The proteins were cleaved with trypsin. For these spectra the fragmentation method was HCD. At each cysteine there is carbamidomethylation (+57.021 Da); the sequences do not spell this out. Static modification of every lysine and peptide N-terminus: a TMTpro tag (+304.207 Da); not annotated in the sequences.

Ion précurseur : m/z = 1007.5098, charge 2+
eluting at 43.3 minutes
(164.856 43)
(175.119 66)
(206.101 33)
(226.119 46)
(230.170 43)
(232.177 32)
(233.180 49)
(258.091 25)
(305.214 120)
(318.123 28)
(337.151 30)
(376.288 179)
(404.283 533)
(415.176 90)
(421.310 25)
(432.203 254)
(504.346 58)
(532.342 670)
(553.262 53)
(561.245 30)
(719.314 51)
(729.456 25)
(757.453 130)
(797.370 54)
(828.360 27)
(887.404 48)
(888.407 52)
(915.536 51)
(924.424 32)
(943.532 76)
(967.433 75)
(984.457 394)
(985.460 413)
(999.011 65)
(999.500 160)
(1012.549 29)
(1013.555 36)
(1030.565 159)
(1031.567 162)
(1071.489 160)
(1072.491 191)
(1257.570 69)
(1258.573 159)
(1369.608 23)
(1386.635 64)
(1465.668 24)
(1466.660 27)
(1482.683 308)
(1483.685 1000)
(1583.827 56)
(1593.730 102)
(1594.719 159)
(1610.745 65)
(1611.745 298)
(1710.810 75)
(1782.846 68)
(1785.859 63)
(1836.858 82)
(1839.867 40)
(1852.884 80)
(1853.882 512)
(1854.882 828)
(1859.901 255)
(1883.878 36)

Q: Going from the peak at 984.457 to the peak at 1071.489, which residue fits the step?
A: Gap: 87.032 | Match: serine (S) | Residue mass: 87.032

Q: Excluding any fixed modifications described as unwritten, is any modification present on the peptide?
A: Nope.

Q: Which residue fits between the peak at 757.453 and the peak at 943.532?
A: Subtraction gives 186.079, which matches the residue mass of tryptophan (W) (186.079).

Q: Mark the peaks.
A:
175.119  y1 +R
432.203  y3 +PC
561.245  y4 +E
719.314  y6 +GT
887.404  y8 +PA
984.457  y9 +P
1071.489  y10 +S
1257.570  y11 +W
1482.683  y13 +PQ
1610.745  y14 +Q
404.283  b1 +V
532.342  b2 +Q
757.453  b4 +PQ
943.532  b5 +W
1030.565  b6 +S
318.123  y2-NH3
415.176  y3-NH3
967.433  y9-NH3
1012.549  b6-H2O
376.288  a1
504.346  a2
729.456  a4
915.536  a5
226.119  int(QP)
258.091  int(PC)
553.262  int(PPAGTE)
305.214  intact tag
888.407  y8 isotope
985.460  y9 isotope
1013.555  b6-H2O isotope
1031.567  b6 isotope
1072.491  y10 isotope

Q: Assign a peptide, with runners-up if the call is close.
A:
1) VQPQWSPPAGTEPCR | 0.99

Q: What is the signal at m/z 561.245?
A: The signal at m/z 561.245 corresponds to y4, namely the last 4 residues (EPCR), charge 1+.

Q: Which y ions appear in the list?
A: y1, y3, y4, y6, y8, y9, y10, y11, y13 and y14.

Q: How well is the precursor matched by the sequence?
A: The calculated m/z comes out at 1007.5104, for an error of -0.6 ppm.

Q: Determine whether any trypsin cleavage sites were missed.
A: Missed sites: 0.